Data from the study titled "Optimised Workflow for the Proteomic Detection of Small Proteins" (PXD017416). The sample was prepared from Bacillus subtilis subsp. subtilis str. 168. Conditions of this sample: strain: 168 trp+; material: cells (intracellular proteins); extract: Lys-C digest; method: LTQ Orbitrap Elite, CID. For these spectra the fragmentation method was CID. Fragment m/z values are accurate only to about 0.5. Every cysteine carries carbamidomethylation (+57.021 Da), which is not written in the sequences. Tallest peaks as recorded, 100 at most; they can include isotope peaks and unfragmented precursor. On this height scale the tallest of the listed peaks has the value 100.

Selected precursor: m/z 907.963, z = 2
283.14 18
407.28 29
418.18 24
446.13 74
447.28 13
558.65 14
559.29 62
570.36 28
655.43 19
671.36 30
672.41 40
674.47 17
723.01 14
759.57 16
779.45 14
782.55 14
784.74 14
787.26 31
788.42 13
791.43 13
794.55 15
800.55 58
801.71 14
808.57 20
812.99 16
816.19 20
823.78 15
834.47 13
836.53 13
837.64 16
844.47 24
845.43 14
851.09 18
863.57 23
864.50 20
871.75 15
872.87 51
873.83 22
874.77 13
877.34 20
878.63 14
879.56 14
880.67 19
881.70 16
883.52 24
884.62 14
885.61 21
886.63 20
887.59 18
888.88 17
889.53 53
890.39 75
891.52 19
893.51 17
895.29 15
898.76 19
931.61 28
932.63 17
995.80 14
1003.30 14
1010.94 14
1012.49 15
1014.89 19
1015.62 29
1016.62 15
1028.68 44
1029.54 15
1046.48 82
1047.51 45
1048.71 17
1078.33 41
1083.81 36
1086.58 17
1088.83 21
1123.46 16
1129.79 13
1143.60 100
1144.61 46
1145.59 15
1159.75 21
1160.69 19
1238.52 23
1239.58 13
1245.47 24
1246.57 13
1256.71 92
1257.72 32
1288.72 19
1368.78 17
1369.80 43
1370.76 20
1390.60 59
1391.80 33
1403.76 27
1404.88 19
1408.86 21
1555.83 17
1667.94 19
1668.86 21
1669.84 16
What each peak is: 407.28 y3; 570.36 y4; 671.36 y5; 800.55 y6; 1028.68 y8; 1143.60 y9; 1256.71 y10; 1369.80 y11; 283.14 b3; 446.13 b4; 559.29 b5; 672.41 b6; 1015.62 b9; 1555.83 b13; 655.43 b6-NH3; 1390.60 b12-H2O; 418.18 a4; 447.28 b4 13C; 801.71 y6 13C; 1016.62 b9 13C; 1029.54 y8 13C; 1257.72 y10 13C; 1370.76 y11 13C; 1391.80 b12-H2O 13C
Plausible peptides: {"(+26.02)-AANYLLDDIETYFLK": "strong"}
PTMs: an acetaldehyde adduct on the N-terminus; Monoisotopic mass: 1813.9138 Da; Intensity explained: 36%; Organism: Bacillus subtilis; Residues whose order the peaks leave open: A1-N3, D8-I9, L14-K15